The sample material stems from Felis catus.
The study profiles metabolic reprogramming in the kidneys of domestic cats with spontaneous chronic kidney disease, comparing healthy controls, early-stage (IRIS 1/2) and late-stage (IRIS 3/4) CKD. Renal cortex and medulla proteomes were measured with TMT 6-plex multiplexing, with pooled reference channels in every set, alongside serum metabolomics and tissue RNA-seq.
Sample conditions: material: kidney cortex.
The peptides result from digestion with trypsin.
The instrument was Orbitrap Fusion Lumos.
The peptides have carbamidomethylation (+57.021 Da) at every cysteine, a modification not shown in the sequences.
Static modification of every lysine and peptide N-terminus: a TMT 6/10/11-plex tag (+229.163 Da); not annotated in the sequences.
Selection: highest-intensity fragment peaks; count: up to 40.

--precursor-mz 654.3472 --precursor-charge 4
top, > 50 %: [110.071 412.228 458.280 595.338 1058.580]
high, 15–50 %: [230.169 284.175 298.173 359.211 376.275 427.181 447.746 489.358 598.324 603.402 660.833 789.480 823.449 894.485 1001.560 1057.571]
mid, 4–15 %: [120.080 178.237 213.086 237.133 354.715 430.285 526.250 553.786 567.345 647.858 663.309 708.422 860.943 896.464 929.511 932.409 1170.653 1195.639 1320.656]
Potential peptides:
#1 EVHLDAPDVDVHGPDWNLK | 0.99
Mods: only the fixed ones; Formula: C112[13C]8H182N28[15N]2O35; Theoretical neutral mass: 2613.3593 Da; Cleavages seen: 15 of 18; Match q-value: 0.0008; Protein: AHNAK nucleoprotein (AHNAK, A0ABI8ARF9); Location: 3365-3383; Specificity: one end was not made by the enzyme; Residues the ladder does not order: P7-D8, V9-D10, P14-D15
Explained peaks: {"y1": 376.275, "y2": 489.358, "y3": 603.402, "y4": 789.480, "y6": 1001.560, "y7": 1058.580, "y8": 1195.639, "y8(2+)": 598.324, "y9(2+)": 647.858, "y13(2+)": 860.943, "y14(2+)": 896.464, "b1": 359.211, "b2": 458.280, "b3": 595.338, "b3(2+)": 298.173, "b4": 708.422, "b4(2+)": 354.715, "b5": 823.449, "b5(2+)": 412.228, "b6": 894.485, "b6(2+)": 447.746, "b8(2+)": 553.786, "b10": 1320.656, "b10(2+)": 660.833, "a2": 430.285, "a3": 567.345, "internal PD": 213.086, "internal VH": 237.133, "internal PDVD": 427.181, "internal PDVDV": 526.250, "internal PDVDVH": 663.309, "immonium H": 110.071, "tag ion": 230.169}